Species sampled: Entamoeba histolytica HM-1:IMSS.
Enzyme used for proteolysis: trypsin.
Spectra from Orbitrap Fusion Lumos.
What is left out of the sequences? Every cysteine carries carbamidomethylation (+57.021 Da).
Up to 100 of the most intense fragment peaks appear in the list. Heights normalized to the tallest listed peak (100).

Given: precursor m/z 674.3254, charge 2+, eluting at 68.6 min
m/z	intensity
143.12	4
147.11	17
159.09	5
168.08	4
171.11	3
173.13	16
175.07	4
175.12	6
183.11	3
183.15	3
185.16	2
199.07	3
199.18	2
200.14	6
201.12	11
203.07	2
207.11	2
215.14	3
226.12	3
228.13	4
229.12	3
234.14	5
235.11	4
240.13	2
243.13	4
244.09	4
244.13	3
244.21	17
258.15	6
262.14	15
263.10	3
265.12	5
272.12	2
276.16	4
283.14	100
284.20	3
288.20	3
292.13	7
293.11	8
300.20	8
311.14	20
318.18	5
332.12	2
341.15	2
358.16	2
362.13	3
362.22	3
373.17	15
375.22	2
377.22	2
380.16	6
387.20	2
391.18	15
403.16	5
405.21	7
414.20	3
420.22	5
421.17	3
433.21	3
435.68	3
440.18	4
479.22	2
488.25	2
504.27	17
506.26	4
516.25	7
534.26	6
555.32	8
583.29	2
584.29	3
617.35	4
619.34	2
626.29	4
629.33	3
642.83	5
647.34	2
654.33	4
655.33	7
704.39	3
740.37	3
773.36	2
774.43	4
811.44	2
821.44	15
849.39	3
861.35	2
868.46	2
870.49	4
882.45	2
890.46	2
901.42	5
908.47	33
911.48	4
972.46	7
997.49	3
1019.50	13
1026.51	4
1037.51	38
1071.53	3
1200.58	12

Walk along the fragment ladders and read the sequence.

A neutral mass of 1346.636 Da follows from the precursor at m/z 674.3254 with charge 2+.

y ladder as read from the C-terminus, with water plus a proton (19.018) as the base:
y1 147.11: +128.09 = K
y2 262.14: +115.03 = D
y3 391.18: +129.04 = E
y4 504.27: +113.09 = L/I
y5 617.35: +113.08 = L/I
y7 821.44: +204.09 = maybe F + G; order not shown
y8 908.47: +87.03 = S
y9 1037.51: +129.04 = E
y10 1200.58: +163.07 = Y
Remainder from the last y ion to MH+: 147.06 = F

b series read N-terminus first; origin at a proton (1.007):
b2 311.14: +310.13 = maybe F + Y; order not shown
b3 440.18: +129.04 = E

Putting the steps together: FYES(204.09 Da)LLEDK. This is not a full sequence. Any L could be I.

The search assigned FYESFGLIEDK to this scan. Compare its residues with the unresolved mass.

The gap of 204.09 is FG, calculated 204.090.
The peptide's calculated mass is 1346.639 Da.

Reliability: firm
Assignments:
143.12	int(GL-CO)
147.11	y1
171.11	int(GL)
207.11	int(SF-CO)
215.14	int(IE-CO)
235.11	int(SF)
243.13	int(IE)
244.13	y2-H2O
262.14	y2
265.12	int(YE-CO)
283.14	a2
284.20	int(GLI)
292.13	int(SFG)
293.11	int(YE)
311.14	b2
318.18	int(FGL)
358.16	int(IED)
373.17	y3-H2O
391.18	y3
405.21	int(SFGL)
421.17	int(ESFG)
440.18	b3
504.27	y4
617.35	y5
821.44	y7
890.46	y8-H2O
908.47	y8
1019.50	y9-H2O
1037.51	y9
1200.58	y10